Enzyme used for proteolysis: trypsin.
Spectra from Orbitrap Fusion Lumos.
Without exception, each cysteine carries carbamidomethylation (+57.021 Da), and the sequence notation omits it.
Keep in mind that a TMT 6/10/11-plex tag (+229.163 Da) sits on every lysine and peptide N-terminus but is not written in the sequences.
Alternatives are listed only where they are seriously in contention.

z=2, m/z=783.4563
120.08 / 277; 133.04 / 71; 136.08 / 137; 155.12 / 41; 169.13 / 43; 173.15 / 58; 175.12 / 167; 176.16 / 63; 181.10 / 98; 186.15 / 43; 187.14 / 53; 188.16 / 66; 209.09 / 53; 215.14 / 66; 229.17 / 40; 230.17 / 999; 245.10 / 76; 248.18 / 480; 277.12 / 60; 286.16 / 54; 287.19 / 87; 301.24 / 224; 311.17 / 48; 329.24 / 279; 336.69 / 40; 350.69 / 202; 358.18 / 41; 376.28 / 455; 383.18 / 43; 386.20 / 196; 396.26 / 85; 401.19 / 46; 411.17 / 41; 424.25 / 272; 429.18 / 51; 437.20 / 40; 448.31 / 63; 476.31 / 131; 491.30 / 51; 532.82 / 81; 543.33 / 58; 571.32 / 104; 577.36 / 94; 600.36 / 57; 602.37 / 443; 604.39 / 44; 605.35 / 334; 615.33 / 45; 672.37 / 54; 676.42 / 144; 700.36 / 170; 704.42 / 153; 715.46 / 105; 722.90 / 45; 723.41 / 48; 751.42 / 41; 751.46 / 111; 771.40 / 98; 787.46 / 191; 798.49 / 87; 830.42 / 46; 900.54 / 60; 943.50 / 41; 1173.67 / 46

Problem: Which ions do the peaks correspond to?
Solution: y_1 (376.28), y_3 (602.37), y_4 (715.46), b_1 (329.24), b_2 (476.31), b_3 (605.35), b_4 (704.42), y_5-CH4SO (798.49), y_8-CH4SO (1173.67), b_5-CH4SO (787.46), b_6-CH4SO (900.54), a_1 (301.24), a_2 (448.31), a_3 (577.36), a_4 (676.42), p-CH4SO^2 (751.46), internal M[Oxidation]LP (358.18), imm. F (120.08), whole tag (230.17)

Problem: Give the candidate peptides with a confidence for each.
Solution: VFEVM[Oxidation]LPEK, secure, 99%

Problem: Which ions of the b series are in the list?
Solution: b1, b2, b3 and b4.